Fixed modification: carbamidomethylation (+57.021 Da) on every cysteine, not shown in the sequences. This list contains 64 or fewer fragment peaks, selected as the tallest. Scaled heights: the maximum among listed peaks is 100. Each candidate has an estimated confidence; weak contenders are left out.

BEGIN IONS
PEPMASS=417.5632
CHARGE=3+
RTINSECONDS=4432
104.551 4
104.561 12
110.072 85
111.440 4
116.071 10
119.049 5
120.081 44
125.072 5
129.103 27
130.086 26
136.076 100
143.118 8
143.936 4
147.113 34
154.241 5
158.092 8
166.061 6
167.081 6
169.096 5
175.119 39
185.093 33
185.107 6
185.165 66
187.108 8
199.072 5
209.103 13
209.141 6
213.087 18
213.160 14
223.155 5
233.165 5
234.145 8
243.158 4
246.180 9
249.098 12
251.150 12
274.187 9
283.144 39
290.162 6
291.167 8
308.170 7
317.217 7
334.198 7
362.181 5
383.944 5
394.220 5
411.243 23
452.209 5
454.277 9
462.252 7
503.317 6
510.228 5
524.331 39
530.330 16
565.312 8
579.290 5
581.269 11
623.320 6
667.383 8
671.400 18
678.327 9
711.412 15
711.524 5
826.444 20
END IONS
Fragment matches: 147.113 y1 | 246.180 y2 | 317.217 y3 | 454.277 y4 | 711.412 y7 | 826.444 y8 | 462.252 y9^2 | 213.160 b2 | 129.103 y1-18 | 130.086 y1-17 | 185.165 a2 | 308.170 internal VHA | 110.072 imm. H
Interpretation: LVDPDGTVHAVK (99%)
PTMs: none
Theoretical neutral mass: 1249.6667 Da
Precursor error: +0.9 ppm
Backbone bonds with an ion: 8 of 11
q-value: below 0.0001

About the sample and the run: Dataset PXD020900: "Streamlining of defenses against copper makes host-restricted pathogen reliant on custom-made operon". The sample analysed here came from Bordetella bronchiseptica. Conditions of this sample: material: cells; medium: Stainer-Scholte medium. The proteins were cleaved with trypsin. The data come from Q Exactive.